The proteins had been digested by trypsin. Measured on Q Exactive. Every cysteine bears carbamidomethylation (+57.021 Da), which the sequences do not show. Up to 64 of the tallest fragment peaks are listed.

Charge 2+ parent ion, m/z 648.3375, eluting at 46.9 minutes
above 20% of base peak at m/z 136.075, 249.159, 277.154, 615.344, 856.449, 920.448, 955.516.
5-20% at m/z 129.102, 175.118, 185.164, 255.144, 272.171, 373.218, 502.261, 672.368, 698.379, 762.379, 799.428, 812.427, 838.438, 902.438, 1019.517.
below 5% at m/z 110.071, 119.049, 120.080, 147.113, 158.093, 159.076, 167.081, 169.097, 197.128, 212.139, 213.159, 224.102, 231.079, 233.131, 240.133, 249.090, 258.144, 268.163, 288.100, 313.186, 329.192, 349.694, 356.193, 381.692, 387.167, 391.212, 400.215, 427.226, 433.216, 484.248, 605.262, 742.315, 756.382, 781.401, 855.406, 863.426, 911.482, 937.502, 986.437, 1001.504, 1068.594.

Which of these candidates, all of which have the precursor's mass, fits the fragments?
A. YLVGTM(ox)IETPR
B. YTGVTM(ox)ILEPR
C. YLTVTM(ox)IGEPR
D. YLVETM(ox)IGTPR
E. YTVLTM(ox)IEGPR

Selected: A, YLVGTM(ox)IETPR. Count the b and y ions that match: 11 for A, 2 for B, 5 for C, 6 for D and 4 for E.

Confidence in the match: firm
Fragment ions: 175.118 = y1+, 272.171 = y2+, 373.218 = y3+, 502.261 = y4+, 615.344 = y5+, 762.379 = y6+, 381.692 = y6++, 863.426 = y7+, 920.448 = y8+, 1019.517 = y9+, 277.154 = b2+, 158.093 = y1-NH3+, 255.144 = y2-NH3+, 356.193 = y3-NH3+, 484.248 = y4-H2O+, 698.379 = y6-CH4SO+, 349.694 = y6-CH4SO++, 799.428 = y7-CH4SO+, 856.449 = y8-CH4SO+, 902.438 = y8-H2O+, 955.516 = y9-CH4SO+, 1001.504 = y9-H2O+, 1068.594 = y10-CH4SO+, 249.159 = a2+, 159.076 = internal GT, 185.164 = internal LV-CO, 213.159 = internal LV, 231.079 = internal TM(ox)-H2O, 240.133 = internal VGT-H2O, 249.090 = internal TM(ox), 258.144 = internal VGT, 136.075 = Imm-Y